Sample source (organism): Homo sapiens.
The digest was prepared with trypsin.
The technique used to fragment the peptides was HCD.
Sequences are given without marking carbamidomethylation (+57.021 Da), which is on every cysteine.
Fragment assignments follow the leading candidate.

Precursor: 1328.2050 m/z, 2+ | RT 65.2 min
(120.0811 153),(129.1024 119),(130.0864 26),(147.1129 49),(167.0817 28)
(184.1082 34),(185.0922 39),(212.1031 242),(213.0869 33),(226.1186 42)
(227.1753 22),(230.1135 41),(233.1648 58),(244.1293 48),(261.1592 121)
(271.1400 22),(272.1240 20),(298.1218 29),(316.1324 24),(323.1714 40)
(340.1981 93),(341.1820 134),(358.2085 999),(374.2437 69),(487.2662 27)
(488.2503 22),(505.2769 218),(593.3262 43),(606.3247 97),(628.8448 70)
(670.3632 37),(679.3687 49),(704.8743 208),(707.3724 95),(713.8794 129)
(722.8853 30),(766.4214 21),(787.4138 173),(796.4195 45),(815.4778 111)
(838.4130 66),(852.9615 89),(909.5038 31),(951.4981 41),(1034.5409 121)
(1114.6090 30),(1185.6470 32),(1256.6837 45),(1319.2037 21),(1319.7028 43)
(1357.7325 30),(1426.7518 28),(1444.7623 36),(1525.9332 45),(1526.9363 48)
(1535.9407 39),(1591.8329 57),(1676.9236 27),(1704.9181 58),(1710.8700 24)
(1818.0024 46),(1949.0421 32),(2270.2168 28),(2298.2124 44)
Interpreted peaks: {"immonium F": 120.08, "y1-H2O": 129.10, "y1-NH3": 130.09, "y1": 147.11, "internal-PN-CO": 184.11, "internal-PN": 212.10, "internal-IL": 227.18, "a2": 233.16, "y2-NH3": 244.13, "b2": 261.16, "y3-H2O": 340.20, "y3-NH3": 341.18, "y3": 358.21, "b3": 374.24, "y4-H2O": 487.27, "y4-NH3": 488.25, "y4": 505.28, "y5": 606.32, "b12++": 628.84, "b13-H2O++": 670.36, "b13++": 679.37, "y6": 707.37, "b14-H2O++": 713.88, "b14++": 722.89, "b15-H2O++": 787.41, "b15++": 796.42, "b7": 815.48, "y7": 838.41, "b16++": 852.96, "b17++": 909.50, "y8": 951.50, "y19++": 1034.54, "b10": 1114.61, "b11": 1185.65, "b12": 1256.68, "p-H2O++": 1319.20, "p-NH3++": 1319.70, "b13": 1357.73, "b14-H2O": 1426.75, "b14": 1444.76, "b15": 1591.83, "a16": 1676.92, "b16": 1704.92, "b17": 1818.00, "b18": 1949.04, "a21": 2270.22, "b21": 2298.21}
First choice: LFIVDARPAMAATSFILMTTFPNK
Match probability: 99%
Modifications: none
Chemical formula: C123H195N29O32S2
Intensity explained: 85%
Bond coverage: 17 of 23
Protein: NSFL1 cofactor p47 (NSFL1C, Q9UNZ2)
Protein's organism: Homo sapiens
Neutral mass: 2654.395 Da
Residues whose order the peaks leave open: L1-F2, V4-D5, A6-R7, P8-M10, P22-N23